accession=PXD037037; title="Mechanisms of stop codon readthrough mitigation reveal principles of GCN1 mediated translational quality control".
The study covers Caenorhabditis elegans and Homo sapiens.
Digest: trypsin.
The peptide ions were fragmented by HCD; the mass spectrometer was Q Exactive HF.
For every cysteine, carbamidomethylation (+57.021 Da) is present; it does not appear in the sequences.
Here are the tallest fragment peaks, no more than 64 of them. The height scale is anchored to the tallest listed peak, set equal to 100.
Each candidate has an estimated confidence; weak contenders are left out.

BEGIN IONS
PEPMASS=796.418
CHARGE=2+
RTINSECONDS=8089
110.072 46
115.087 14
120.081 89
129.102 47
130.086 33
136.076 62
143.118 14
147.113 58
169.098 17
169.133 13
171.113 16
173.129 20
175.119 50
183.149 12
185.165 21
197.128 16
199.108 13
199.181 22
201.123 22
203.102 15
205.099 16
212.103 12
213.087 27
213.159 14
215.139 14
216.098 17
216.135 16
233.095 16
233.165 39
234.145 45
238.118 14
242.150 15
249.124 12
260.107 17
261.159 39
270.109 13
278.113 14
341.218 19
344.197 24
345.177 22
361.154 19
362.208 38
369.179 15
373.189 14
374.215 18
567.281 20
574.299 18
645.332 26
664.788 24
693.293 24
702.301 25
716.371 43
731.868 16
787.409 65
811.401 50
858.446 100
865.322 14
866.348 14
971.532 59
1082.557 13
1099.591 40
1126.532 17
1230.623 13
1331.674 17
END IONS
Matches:
1) LFTMQLAAAAAEQAR 0.99
PTMs: none
Elemental formula: C69H114N20O21S
Backbone bonds with an ion: 11 of 14
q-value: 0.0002
Protein: ZZ-type domain-containing protein (sqst-1, Q22436)
Residues: 439-453
Protein's organism: Caenorhabditis elegans
Order taken from the database: L1-F2, A11-E12, Q13-A14
What each peak is: imm(F) at 120.081 | y1 at 175.119 | internal-TM-CO at 205.099 | internal-TM at 233.095 | a2 at 233.165 | internal-QL at 242.150 | internal-FT at 249.124 | internal-MQ at 260.107 | b2 at 261.159 | b3-H2O at 344.197 | internal-TMQ at 361.154 | b3 at 362.208 | internal-MQL at 373.189 | y3 at 374.215 | y5 at 574.299 | y6 at 645.332 | y7 at 716.371 | y8 at 787.409 | y9 at 858.446 | y10 at 971.532 | y11-NH3 at 1082.557 | y11 at 1099.591 | y12 at 1230.623 | y13 at 1331.674